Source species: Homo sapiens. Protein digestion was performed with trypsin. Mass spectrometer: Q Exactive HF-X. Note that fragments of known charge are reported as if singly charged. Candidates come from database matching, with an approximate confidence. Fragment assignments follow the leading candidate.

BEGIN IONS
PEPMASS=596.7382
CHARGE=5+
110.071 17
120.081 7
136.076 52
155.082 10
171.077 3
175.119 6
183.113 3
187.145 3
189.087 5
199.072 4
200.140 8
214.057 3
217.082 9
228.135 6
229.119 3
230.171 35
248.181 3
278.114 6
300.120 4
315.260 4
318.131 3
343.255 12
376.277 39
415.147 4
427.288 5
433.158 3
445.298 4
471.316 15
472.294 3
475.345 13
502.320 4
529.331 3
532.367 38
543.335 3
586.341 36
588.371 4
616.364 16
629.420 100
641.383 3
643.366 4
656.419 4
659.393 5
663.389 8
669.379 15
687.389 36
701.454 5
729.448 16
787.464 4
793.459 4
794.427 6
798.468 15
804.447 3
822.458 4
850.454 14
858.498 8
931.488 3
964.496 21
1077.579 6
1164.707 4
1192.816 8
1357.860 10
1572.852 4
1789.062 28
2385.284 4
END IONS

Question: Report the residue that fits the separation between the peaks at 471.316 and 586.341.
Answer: The spacing of 115.025 matches aspartate (D), whose residue mass is 115.027.

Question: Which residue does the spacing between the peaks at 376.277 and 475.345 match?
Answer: Observed difference: 99.068. Matching residue: valine (V). Residue mass: 99.068.

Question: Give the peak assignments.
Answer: 629.420 is y4, 136.076 is imm. Y, 376.277 is y1, 532.367 is y3, 687.389 is b4, 586.341 is b3, 230.171 is intact tag, 964.496 is b6, 616.364 is internal SK[TMT6plex]GN, 669.379 is b4-H2O, 471.316 is b2, 850.454 is b5, 475.345 is y2, 343.255 is b1, 1357.860 is y9, 155.082 is internal PG, 217.082 is internal DT, 200.140 is internal NL-CO, 1077.579 is b7, 228.135 is internal NL, 278.114 is internal YN, 659.393 is a4, 427.288 is internal SK[TMT6plex]-H2O, 189.087 is internal DT-CO, 199.072 is internal DT-H2O, 822.458 is a5, 445.298 is internal SK[TMT6plex], 315.260 is a1, 300.120 is internal TDT-H2O, 502.320 is internal SK[TMT6plex]G, 318.131 is internal TDT, 229.119 is internal LD, 529.331 is internal K[TMT6plex]GN, 433.158 is internal DTDT

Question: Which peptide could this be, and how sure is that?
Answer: [TMT6plex]-LQDTYNLDTDTISK[TMT6plex]GNLPGVK[TMT6plex] (prob. 99%)

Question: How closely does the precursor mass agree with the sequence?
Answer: Against the calculated m/z of 596.7379, the error is +0.4 ppm.